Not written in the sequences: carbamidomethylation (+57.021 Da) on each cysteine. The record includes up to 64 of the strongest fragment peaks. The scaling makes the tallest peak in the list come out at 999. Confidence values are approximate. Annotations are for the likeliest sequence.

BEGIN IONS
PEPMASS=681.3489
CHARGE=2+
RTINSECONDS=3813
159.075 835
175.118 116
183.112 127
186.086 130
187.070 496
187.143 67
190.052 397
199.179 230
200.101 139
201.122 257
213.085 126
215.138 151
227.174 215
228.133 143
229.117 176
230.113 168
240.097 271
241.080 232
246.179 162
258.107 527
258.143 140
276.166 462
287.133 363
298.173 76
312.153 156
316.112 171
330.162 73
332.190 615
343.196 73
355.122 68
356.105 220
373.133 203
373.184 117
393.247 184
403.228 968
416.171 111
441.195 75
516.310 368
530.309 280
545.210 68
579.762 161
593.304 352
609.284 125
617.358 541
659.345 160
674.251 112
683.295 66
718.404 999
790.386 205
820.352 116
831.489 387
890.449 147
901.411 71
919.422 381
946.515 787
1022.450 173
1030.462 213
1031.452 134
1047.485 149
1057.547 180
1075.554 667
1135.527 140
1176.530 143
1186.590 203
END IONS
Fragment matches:
- 332.190: y(3)+ +GQK
- 403.228: y(4)+ +A
- 516.310: y(5)+ +I
- 617.358: y(6)+ +T
- 718.404: y(7)+ +T
- 831.489: y(8)+ +L
- 946.515: y(9)+ +D
- 1075.554: y(10)+ +E
- 159.075: b(2)+ +SA
- 287.133: b(3)+ +Q
- 416.171: b(4)+ +E
- 258.143: y(2)-NH3+
- 1057.547: y(10)-H2O+
- 1186.590: y(11)-NH3+
- 593.304: y(11)-H2O++
- 186.086: internal-GQ
- 187.143: internal-LT-CO
- 200.101: internal-AQ
- 201.122: internal-DL-CO
- 215.138: internal-LT
- 229.117: internal-DL
- 230.113: internal-QE-CO
- 240.097: internal-QE-H2O
- 258.107: internal-QE
- 312.153: internal-DLT-H2O
- 330.162: internal-DLT
- 343.196: internal-TIAG
- 355.122: internal-QED-H2O
- 373.133: internal-QED
Top candidate: SAQEDLTTIAGQK
Estimated probability: 0.99
PTMs: none; Formula: C56H96N16O23; Intensity explained: 61%; Bonds covered: 9 of 12; Observed mass: 1360.683 Da; Order not fixed by the main ion series: S1-A2, G11-K13

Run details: The protease here was trypsin. Instrument of acquisition: Q Exactive.